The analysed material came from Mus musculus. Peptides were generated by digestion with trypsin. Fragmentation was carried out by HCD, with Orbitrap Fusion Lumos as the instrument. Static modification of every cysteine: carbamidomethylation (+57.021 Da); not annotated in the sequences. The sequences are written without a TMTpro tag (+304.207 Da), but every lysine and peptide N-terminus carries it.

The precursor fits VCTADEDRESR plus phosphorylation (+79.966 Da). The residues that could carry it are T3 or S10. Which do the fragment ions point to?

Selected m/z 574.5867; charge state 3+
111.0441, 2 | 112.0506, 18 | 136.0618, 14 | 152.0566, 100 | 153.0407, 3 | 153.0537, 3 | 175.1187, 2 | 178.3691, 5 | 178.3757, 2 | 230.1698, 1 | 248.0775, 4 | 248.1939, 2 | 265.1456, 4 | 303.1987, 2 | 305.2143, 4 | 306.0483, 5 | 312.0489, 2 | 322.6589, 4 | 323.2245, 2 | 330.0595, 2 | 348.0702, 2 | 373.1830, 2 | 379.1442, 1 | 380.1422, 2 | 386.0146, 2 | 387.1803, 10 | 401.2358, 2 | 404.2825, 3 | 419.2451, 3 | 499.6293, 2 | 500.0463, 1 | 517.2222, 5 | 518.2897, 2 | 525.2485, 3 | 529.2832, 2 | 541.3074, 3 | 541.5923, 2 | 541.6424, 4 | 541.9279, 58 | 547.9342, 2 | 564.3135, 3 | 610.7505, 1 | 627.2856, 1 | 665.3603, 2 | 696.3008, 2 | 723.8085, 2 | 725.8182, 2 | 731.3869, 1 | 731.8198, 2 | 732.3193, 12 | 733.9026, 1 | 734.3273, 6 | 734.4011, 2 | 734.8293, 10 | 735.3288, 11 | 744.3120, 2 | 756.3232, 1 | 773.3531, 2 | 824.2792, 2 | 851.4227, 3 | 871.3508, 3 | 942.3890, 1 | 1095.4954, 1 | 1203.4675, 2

When tested against b(3) at 665.3603, b(5) at 851.4227 and b(7) at 1095.4954, the placement at S10 holds and the placement at T3 does not. The peptide is VCTADEDRES[Phospho]R, with the modification on S10.

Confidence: near certain
Interpreted peaks: 175.1187 [y(1)], 265.1456 [y(4)-98^2], 305.2143 [cleaved tag], 322.6589 [y(5)-98^2], 373.1830 [y(3)-98], 387.1803 [y(6)-98^2], 404.2825 [b(1)], 529.2832 [y(4)-98], 541.9279 [prec-98^3], 564.3135 [b(2)], 610.7505 [y(10)-98^2], 665.3603 [b(3)], 773.3531 [y(6)-98], 851.4227 [b(5)], 1095.4954 [b(7)]